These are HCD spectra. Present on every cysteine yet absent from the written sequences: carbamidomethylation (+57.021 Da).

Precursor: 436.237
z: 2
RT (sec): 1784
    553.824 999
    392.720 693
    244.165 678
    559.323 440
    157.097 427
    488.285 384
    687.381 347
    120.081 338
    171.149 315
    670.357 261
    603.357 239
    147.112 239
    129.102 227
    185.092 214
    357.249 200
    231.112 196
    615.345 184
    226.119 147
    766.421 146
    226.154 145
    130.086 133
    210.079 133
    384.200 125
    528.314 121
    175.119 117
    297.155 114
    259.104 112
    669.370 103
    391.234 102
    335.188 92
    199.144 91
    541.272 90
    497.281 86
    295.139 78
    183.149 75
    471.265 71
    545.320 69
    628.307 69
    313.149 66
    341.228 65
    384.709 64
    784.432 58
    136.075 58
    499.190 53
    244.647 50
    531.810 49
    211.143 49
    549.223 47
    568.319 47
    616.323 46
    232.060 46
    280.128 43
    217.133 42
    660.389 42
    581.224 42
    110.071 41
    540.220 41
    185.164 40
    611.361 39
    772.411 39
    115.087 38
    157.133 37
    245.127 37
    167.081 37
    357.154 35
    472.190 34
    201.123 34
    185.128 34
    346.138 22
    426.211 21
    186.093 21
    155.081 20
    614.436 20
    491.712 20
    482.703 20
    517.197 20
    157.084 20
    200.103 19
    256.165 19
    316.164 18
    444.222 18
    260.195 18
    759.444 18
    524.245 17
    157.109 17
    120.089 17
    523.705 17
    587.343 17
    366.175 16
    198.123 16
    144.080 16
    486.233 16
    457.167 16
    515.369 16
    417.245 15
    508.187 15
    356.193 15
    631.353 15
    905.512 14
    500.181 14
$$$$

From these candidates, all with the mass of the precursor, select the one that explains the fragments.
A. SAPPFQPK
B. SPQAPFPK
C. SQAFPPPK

Choice B (SPQAPFPK).

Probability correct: 99%
What each peak is:
y7++: 392.72
y2: 244.17
y5: 559.32
a2: 157.10
y4: 488.29
y6: 687.38
immonium F: 120.08
y6-NH3: 670.36
y1: 147.11
y1-H2O: 129.10
b2: 185.09
int(PQ): 226.12
y2-H2O: 226.15
y1-NH3: 130.09
int(PQA): 297.16
y3: 391.23
int(PQAPF): 541.27
b3-H2O: 295.14
b6: 628.31
b3: 313.15
y7: 784.43
y4++: 244.65
int(PF-CO): 217.13
int(PF): 245.13
b2-H2O: 167.08
b2 13C: 186.09
int(QA): 200.10
int(APF): 316.16
int(QAPF): 444.22
b4-H2O: 366.18
int(PQ-CO): 198.12